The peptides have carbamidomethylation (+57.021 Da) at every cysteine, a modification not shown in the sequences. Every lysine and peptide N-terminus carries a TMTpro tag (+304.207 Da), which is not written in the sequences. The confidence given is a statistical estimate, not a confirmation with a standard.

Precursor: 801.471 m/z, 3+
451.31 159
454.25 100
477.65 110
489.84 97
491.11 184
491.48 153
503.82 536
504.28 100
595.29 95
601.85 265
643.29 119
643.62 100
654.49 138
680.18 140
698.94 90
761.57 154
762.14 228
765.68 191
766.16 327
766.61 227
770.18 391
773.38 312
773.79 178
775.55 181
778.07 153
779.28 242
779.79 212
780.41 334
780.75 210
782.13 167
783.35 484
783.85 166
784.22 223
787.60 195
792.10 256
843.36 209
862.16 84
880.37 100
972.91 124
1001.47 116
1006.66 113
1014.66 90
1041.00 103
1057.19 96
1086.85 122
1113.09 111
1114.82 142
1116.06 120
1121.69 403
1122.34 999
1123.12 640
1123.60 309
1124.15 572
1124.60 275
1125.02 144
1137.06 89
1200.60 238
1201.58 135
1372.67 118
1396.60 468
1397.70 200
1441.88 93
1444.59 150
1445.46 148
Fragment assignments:
mz,ion
643.29,y_6
843.36,y_8
1200.60,y_12
1396.60,y_14
698.94,y_14++
454.25,b_3++
1006.66,b_4
503.82,b_4++
601.85,b_6++
780.41,b_10++
880.37,b_12++
972.91,b_14++
1001.47,b_15++
1114.82,b_17++
1201.58,y_12 isotope
1397.70,y_14 isotope
Peptide: GIKVPVGGQDAELAGVQR [99%]
Modified residues: only the fixed ones
Formula: C93[13C]14H182N26[15N]4O31
Calculated mass: 2401.3938 Da
Share of listed intensity explained: 24%
Bond coverage: 8 of 17
From protein: L-arabinose-binding periplasmic protein AraF (KY5_6183, A0A291QHL6)
Location: 251-268
Species: Streptomyces formicae
Observed mass: 2401.391 Da

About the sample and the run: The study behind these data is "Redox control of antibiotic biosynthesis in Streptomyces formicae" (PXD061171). The sample was sourced from Streptomyces formicae. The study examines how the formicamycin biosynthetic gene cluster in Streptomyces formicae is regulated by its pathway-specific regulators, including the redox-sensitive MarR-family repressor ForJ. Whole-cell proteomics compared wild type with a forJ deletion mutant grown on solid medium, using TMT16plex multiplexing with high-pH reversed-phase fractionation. Recorded for this sample: material: whole-cell biomass; medium: SFM agar; time: 5 days growth. Proteins were cut into peptides with trypsin. The instrument was Orbitrap Eclipse, and the fragmentation method was CID. Fragment tolerance: 0.5 m/z.